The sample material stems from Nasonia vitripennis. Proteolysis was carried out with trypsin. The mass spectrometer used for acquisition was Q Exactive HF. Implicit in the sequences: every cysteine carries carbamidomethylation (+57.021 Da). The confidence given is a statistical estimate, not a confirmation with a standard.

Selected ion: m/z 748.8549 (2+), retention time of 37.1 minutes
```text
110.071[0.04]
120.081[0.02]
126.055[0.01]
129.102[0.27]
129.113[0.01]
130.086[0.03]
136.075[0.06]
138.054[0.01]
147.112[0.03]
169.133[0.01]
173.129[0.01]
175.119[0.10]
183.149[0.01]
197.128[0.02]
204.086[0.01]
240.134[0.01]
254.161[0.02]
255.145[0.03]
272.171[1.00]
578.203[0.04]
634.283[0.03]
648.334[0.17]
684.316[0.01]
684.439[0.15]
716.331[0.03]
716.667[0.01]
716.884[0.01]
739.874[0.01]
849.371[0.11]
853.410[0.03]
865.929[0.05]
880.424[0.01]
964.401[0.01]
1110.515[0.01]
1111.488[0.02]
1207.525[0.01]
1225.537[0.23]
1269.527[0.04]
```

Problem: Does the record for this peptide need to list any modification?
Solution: None to report.

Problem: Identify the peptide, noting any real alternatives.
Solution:
1. KVGTFDPYSDDPR	0.99

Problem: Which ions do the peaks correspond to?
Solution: 175.119 (y1), 272.171 (y2), 849.371 (y7), 964.401 (y8), 1269.527 (y11), 648.334 (b6), 1110.515 (b10), 1225.537 (b11), 254.161 (y2-H2O), 255.145 (y2-NH3), 1207.525 (b11-H2O), 120.081 (Imm-F), 129.113 (Imm-R), 136.075 (Imm-Y)

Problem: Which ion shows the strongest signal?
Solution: Ion y2 is the peak at m/z 272.171: the last 2 residues (PR), charge 1+.

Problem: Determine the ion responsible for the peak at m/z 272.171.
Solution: Ion y2 is the peak at m/z 272.171: the last 2 residues (PR), charge 1+.

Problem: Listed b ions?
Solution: b6, b10 and b11.